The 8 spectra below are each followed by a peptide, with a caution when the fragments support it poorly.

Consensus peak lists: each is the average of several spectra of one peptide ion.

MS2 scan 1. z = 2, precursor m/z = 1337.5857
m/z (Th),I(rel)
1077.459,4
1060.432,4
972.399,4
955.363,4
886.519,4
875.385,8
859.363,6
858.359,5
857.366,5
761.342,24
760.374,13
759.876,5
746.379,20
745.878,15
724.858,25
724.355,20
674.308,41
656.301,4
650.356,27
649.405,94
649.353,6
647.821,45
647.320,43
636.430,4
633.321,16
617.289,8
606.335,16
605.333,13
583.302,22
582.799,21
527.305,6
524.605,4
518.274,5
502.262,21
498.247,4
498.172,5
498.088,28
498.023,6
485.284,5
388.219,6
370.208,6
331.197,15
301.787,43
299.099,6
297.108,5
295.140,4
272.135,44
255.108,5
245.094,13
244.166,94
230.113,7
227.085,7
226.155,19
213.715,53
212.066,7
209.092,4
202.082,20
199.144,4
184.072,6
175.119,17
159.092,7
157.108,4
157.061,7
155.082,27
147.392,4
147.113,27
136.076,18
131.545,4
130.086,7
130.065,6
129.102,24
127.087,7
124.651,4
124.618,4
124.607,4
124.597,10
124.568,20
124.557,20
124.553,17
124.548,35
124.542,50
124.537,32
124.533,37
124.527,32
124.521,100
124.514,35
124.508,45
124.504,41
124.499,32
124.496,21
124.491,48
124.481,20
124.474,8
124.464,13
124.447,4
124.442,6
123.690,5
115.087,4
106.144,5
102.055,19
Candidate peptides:
  RDVRPPAGWEEPGAS[Phospho]NNSGDNGSPK	0.90
  RDVRPPAGWEEPGASNNS[Phospho]GDNGSPK	0.10
The site of the modification is ambiguous.
Elemental formula: C107H165N36O43P
Ions assigned, taking the likeliest candidate: [(102.055, "Imm-E"), (129.102, "y1-H2O"), (130.086, "y1-NH3"), (147.113, "y1"), (159.092, "Imm-W"), (226.155, "y2-H2O"), (244.166, "y2"), (255.108, "b2-NH3"), (272.135, "b2"), (331.197, "y3"), (370.208, "y4-H2O"), (388.219, "y4"), (502.262, "y5"), (527.305, "b4"), (617.289, "y6"), (656.301, "y7-H2O"), (674.308, "y7"), (724.355, "b13^2"), (724.858, "b13^2 13C"), (759.876, "b14^2"), (761.342, "y8"), (858.359, "y9-NH3"), (875.385, "y9"), (972.399, "y10-NH3")]

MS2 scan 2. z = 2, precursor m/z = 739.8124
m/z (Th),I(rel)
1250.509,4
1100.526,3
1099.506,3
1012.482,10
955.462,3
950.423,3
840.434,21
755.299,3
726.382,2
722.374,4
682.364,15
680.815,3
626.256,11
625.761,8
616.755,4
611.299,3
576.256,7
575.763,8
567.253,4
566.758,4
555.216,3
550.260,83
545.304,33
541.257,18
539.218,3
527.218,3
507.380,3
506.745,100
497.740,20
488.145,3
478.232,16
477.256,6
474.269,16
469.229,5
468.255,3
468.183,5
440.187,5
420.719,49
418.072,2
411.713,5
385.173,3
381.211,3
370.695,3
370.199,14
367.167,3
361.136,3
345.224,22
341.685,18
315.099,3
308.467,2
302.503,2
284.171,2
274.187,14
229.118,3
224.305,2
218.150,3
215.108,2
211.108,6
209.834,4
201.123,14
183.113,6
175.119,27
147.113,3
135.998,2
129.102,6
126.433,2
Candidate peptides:
  EVC[Trioxidation]SGDTGHAEAVR	0.99
Elemental formula: C56H91N19O26S
Ions assigned: [(175.119, "y1"), (201.123, "a2"), (211.108, "b2-H2O"), (229.118, "b2"), (274.187, "y2"), (345.224, "y3"), (361.136, "int SGDT"), (367.167, "int TGHA"), (370.199, "y7^2"), (370.695, "y7^2 13C"), (411.713, "y8-H2O^2"), (420.719, "y8^2"), (469.229, "y9-H2O^2"), (474.269, "y4"), (478.232, "y9^2"), (497.740, "y10-H2O^2"), (506.745, "y10^2"), (541.257, "y11-H2O^2"), (545.304, "y5"), (550.260, "y11^2"), (616.755, "y12-H2O^2"), (625.761, "y12^2"), (626.256, "y12^2 13C"), (682.364, "y6"), (840.434, "y8"), (955.462, "y9"), (1012.482, "y10"), (1099.506, "y11"), (1100.526, "y11 13C"), (1250.509, "y12")]

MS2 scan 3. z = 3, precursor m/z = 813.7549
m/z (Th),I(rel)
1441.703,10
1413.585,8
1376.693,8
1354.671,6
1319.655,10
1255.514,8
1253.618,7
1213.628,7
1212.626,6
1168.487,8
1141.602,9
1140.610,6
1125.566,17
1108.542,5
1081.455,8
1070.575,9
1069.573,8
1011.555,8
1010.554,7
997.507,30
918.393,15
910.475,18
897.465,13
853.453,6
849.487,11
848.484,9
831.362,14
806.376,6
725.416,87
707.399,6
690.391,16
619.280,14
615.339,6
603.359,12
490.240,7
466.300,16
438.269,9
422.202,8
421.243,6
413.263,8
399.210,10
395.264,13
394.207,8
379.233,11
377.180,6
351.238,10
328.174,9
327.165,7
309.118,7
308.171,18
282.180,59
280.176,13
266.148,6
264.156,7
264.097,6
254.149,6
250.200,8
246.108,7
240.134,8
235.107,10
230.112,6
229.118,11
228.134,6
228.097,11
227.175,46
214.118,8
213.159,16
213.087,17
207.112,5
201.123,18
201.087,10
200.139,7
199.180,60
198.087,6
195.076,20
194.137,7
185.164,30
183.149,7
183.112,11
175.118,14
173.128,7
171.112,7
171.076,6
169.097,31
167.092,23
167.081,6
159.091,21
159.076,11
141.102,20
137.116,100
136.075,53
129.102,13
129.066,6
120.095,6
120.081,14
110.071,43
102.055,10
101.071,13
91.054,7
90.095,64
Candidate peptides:
  LLVNTGSLAESTQQSGYSHAIPR[Label:13C(6)15N(4)]	0.99
Elemental formula: C98[13C]6H169N27[15N]4O36
Ions assigned: [(101.071, "Imm-Q"), (102.055, "Imm-E"), (110.071, "Imm-H"), (136.075, "Imm-Y"), (199.180, "a2"), (227.175, "b2"), (228.097, "int TGS-H2O"), (246.108, "int TGS"), (282.180, "y2"), (395.264, "y3"), (466.300, "y4"), (603.359, "y5"), (690.391, "y6"), (853.453, "y7"), (910.475, "y8"), (997.507, "y9"), (1108.542, "y10-NH3"), (1125.566, "y10"), (1253.618, "y11"), (1354.671, "y12"), (1441.703, "y13")]

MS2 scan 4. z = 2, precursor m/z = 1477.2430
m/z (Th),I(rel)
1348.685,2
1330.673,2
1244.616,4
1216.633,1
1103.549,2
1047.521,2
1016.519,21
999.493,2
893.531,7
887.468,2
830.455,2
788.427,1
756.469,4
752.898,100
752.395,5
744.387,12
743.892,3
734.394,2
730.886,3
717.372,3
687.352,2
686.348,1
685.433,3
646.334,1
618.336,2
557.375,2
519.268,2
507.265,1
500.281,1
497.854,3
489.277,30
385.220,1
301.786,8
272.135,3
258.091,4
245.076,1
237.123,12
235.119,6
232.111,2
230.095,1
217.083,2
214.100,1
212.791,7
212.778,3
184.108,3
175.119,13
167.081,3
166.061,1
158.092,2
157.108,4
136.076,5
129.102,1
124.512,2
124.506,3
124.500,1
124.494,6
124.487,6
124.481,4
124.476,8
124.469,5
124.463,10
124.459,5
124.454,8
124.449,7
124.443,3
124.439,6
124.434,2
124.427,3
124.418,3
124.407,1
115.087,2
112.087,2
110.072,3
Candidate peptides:
  T[Phospho]QPLFLIGPRGC[Carbamidomethyl]GKTTVGMALADSLNR	0.40
  TQPLFLIGPRGC[Carbamidomethyl]GKT[Phospho]TVGMALADSLNR	0.10
  TQPLFLIGPRGC[Carbamidomethyl]GKTT[Phospho]VGMALADSLNR	0.10
The site of the modification is ambiguous.
Ions assigned, taking the likeliest candidate: [(112.087, "Imm-R-NH3"), (157.108, "y1-H2O"), (158.092, "y1-NH3"), (175.119, "y1"), (272.135, "y2-NH3"), (385.220, "y3-NH3"), (489.277, "y4"), (788.427, "y7"), (1047.521, "b9"), (1330.673, "y13-H2O"), (1348.685, "y13")]

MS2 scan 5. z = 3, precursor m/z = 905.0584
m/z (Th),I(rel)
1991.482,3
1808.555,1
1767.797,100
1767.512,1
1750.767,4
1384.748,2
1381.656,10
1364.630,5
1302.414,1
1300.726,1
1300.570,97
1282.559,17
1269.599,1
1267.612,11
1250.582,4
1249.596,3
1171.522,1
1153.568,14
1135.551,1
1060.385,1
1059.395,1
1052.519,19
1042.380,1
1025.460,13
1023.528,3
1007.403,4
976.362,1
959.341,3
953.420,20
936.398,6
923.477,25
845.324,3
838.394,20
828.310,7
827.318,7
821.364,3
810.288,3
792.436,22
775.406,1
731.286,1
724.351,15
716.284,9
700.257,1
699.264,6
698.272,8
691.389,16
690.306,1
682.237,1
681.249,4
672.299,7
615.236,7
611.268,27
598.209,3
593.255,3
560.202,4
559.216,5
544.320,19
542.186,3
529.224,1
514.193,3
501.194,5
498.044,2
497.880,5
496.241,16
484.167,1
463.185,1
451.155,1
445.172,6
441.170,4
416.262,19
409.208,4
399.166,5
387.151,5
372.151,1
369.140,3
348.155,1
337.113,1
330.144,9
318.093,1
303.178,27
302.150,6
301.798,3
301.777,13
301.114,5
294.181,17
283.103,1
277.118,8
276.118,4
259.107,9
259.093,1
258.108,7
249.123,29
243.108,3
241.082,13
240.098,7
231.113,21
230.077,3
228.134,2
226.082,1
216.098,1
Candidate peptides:
  PWNST[Phospho]WFANTKEFADNLDSDFK	0.40
  PWNS[Phospho]TWFANTKEFADNLDSDFK	0.25
  PWNSTWFANT[Phospho]KEFADNLDSDFK	0.25
The site of the modification is ambiguous.
Ions assigned, taking the likeliest candidate: [(294.181, "y2"), (301.114, "int ADN"), (318.093, "int DSD"), (330.144, "int EFA-H2O"), (348.155, "int EFA"), (409.208, "y3"), (463.185, "int EFAD"), (496.241, "y4"), (593.255, "y5-H2O"), (611.268, "y5"), (724.351, "y6"), (821.364, "y7-NH3"), (838.394, "y7"), (936.398, "y8-NH3"), (953.420, "y8"), (1171.522, "y10"), (1282.559, "y11-H2O"), (1300.570, "y11")]

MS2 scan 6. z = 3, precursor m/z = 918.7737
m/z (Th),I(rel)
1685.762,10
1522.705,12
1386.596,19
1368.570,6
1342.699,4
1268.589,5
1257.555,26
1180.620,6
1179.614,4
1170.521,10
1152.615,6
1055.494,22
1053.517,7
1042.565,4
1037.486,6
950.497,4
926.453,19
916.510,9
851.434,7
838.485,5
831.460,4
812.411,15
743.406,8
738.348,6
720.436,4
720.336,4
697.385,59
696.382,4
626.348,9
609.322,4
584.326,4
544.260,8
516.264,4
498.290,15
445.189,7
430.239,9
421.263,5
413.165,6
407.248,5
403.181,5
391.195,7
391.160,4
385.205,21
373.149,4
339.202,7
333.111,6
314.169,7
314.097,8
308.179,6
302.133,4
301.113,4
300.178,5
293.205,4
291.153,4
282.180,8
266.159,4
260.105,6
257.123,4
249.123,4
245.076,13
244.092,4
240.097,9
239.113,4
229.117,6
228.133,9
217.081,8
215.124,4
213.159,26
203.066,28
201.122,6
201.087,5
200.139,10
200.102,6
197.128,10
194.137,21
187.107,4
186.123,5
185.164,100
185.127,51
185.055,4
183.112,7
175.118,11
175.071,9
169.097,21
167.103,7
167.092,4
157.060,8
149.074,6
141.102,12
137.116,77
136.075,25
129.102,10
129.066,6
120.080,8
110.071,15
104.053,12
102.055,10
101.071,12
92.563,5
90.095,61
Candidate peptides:
  LVSDEVGKNLYK[Oxidation]ESDENDAQIAER[Oxidation]	0.60
Ions assigned: [(101.071, "Imm-Q"), (102.055, "Imm-E"), (136.075, "Imm-Y"), (185.164, "a2"), (213.159, "b2"), (282.180, "b3-H2O"), (391.195, "y3"), (516.264, "a5"), (544.260, "b5"), (1053.517, "b19-NH3^2"), (1170.521, "y20^2")]

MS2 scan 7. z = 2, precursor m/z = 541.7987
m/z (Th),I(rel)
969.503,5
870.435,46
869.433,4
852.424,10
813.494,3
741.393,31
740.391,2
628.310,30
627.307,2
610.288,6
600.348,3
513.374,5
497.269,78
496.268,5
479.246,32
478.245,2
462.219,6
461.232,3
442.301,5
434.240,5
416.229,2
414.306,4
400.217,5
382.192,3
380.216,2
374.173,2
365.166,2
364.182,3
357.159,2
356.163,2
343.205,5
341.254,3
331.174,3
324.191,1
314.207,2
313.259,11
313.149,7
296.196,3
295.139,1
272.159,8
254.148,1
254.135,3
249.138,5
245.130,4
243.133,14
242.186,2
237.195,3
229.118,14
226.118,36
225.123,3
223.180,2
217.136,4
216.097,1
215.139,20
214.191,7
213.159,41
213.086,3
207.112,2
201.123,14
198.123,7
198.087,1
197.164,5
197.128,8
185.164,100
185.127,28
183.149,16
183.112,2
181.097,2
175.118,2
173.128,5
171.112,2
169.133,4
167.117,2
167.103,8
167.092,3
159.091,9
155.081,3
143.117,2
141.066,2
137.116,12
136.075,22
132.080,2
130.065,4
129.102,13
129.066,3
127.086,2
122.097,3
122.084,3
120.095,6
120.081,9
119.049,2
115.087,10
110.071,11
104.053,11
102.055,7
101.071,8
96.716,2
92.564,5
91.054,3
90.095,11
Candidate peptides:
  LVELMPQSR[Label:13C(6)15N(4)]	0.99
Elemental formula: C40[13C]6H81N9[15N]4O14S
Ions assigned: [(101.071, "Imm-Q"), (102.055, "Imm-E"), (104.053, "Imm-M"), (167.117, "y1-H2O"), (185.127, "y1"), (185.164, "a2"), (198.087, "int QS-H2O"), (198.123, "int PQ-CO"), (201.123, "int VE-CO"), (213.159, "b2"), (215.139, "int EL-CO"), (216.097, "int QS"), (217.136, "int LM-CO"), (225.123, "int EL-H2O"), (226.118, "int PQ"), (229.118, "int VE"), (243.133, "int EL"), (245.130, "int LM"), (249.138, "y4^2"), (254.148, "y2-H2O"), (272.159, "y2"), (295.139, "int PQS-H2O"), (313.149, "int PQS"), (314.207, "a3"), (324.191, "b3-H2O"), (356.163, "int ELM-H2O"), (357.159, "int MPQ"), (374.173, "int ELM"), (400.217, "y3"), (497.269, "y4"), (628.310, "y5"), (741.393, "y6"), (852.424, "y7-H2O"), (870.435, "y7"), (969.503, "y8")]

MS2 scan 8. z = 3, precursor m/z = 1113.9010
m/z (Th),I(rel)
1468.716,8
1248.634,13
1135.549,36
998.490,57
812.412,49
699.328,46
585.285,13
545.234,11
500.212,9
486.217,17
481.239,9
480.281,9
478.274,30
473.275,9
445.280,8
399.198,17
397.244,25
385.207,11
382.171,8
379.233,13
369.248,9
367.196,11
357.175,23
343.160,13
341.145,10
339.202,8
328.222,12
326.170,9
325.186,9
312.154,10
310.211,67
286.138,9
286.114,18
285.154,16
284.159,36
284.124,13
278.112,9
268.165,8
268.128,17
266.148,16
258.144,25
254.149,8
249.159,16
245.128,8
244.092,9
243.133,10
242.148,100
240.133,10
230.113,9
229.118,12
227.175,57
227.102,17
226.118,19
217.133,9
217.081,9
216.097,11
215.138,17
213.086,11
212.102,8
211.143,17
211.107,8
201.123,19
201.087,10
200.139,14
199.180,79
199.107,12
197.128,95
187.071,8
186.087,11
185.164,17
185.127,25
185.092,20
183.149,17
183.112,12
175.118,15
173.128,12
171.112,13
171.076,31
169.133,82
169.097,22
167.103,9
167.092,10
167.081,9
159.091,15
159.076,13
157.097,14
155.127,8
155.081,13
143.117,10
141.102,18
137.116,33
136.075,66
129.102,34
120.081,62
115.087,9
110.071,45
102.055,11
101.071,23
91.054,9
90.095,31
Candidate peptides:
  LLTSPVLYNGNLVVGDSEGYLHWINVEDGR[Label:13C(6)15N(4)]	0.90
Elemental formula: C144[13C]6H229N35[15N]4O47
Ions assigned: [(102.055, "Imm-E"), (110.071, "Imm-H"), (136.075, "Imm-Y"), (159.091, "Imm-W"), (185.127, "y1"), (199.180, "a2"), (227.175, "b2"), (242.148, "y2"), (266.148, "int SPV-H2O"), (268.128, "int TSP-H2O"), (284.159, "int SPV"), (285.154, "int GNL"), (286.114, "int NGN"), (286.138, "int TSP"), (310.211, "b3-H2O"), (328.222, "b3"), (343.160, "int NVE"), (357.175, "y3"), (369.248, "int LVVG"), (385.207, "int TSPV"), (397.244, "b4-H2O"), (399.198, "int NGNL"), (473.275, "int PVLY"), (486.217, "y4"), (585.285, "y5"), (699.328, "y6"), (812.412, "y7"), (998.490, "y8"), (1135.549, "y9"), (1248.634, "y10"), (1468.716, "y12")]

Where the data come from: The sample was taken from Escherichia coli. For these spectra the fragmentation method was HCD.